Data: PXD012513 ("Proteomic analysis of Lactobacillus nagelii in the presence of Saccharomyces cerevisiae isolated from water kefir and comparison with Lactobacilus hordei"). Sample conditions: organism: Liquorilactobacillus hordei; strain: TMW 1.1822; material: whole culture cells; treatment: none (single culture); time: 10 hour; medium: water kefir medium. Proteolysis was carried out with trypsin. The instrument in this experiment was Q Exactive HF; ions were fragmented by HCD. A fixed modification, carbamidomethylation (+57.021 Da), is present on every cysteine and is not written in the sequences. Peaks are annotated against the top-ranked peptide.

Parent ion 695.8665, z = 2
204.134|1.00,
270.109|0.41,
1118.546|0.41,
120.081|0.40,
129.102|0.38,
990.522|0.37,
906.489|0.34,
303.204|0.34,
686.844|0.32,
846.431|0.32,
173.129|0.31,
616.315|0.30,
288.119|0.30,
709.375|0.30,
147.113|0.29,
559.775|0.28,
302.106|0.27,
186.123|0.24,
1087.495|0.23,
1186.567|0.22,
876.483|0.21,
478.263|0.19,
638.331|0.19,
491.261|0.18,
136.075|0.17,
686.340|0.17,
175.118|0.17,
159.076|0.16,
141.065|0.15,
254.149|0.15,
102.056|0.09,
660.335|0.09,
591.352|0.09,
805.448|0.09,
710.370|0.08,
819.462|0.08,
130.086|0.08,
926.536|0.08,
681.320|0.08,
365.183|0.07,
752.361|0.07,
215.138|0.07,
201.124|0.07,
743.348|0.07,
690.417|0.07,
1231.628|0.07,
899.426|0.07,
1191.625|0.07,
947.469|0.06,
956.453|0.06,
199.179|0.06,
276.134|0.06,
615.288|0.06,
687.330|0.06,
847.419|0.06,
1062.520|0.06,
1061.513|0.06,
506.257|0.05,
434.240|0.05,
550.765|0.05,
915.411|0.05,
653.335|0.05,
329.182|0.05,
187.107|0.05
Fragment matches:
102.056: imm. E
129.102: y1-H2O
130.086: y1-NH3
141.065: b2-H2O
147.113: y1
159.076: b2
201.124: y2-NH3
270.109: b3-H2O
288.119: b3
365.183: y3
478.263: y4
591.352: y5
660.335: y12²⁺
690.417: y6
805.448: y7
876.483: y8
990.522: y9
Proposed peptide: ASEINADVILM(+15.99)AK [99%]
Mods: oxidation on M11
Precursor error: +0.8 ppm
Share of listed intensity explained: 28%
Measured neutral mass: 1389.718 Da
Order taken from the database: M11-A12